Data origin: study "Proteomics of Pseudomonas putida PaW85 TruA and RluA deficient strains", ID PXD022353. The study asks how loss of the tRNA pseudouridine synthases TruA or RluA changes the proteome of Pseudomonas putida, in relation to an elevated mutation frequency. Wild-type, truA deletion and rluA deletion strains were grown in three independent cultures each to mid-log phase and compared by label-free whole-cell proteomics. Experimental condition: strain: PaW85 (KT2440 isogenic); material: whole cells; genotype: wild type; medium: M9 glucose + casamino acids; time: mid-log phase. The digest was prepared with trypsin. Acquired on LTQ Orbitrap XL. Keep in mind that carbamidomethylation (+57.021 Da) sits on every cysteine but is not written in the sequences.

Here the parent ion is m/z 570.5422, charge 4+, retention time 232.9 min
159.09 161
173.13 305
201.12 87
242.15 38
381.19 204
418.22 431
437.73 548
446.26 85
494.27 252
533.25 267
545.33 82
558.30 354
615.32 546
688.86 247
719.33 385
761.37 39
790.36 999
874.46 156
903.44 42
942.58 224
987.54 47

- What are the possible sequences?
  {"SHTHGLQLLQNFIAWDGRW": "99%"}

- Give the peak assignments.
  418.22 y3
533.25 y4
719.33 y5
790.36 y6
903.44 y7
761.37 b7
381.19 b7++
874.46 b8
437.73 b8++
987.54 b9
494.27 b9++
558.30 b10++
615.32 b11++
688.86 b12++
242.15 int LQ
159.09 imm(W)

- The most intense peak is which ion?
  You are looking at y6 at m/z 790.36, which corresponds to the last 6 residues (AWDGRW), charge 1+.